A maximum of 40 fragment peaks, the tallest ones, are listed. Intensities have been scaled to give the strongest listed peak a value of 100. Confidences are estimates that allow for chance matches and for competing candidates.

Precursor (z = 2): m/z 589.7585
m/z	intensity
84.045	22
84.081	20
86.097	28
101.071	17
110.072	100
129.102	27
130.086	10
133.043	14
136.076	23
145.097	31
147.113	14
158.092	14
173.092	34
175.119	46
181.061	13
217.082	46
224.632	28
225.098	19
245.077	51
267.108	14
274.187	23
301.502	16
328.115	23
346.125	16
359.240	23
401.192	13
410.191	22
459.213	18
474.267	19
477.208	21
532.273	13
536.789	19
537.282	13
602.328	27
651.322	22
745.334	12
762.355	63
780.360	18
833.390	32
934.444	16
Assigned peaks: 84.05 -> imm E-H2O; 86.10 -> imm L/I; 101.07 -> imm Q; 133.04 -> imm C(cam); 145.10 -> TA-CO internal; 158.09 -> y1-NH3; 173.09 -> TA internal; 175.12 -> y1; 217.08 -> a2; 245.08 -> b2; 328.12 -> b3-H2O; 346.13 -> b3; 359.24 -> y3; 459.21 -> y8-NH3++; 474.27 -> y4; 602.33 -> y5; 745.33 -> y6-NH3; 762.36 -> y6; 833.39 -> y7; 934.44 -> y8
Suggested sequence: DETAC(+57.02)QDALR
Match probability: 0.99
Modifications: carbamidomethylation on C5
Molecular formula: C45H75N15O20S
Calculated monoisotopic mass: 1177.5034 Da
Share of listed intensity explained: 55%
Bond coverage: 7 of 9
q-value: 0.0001
Precursor neutral mass: 1177.502 Da
Order not shown by the fragments: D1-E2, A8-L9

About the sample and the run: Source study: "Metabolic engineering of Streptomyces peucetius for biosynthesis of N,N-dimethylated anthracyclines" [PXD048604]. Source organism: Streptomyces peucetius subsp. caesius. The protein sample was treated with trypsin for digestion. Spectra were acquired by HCD fragmentation; the instrument was Q Exactive HF.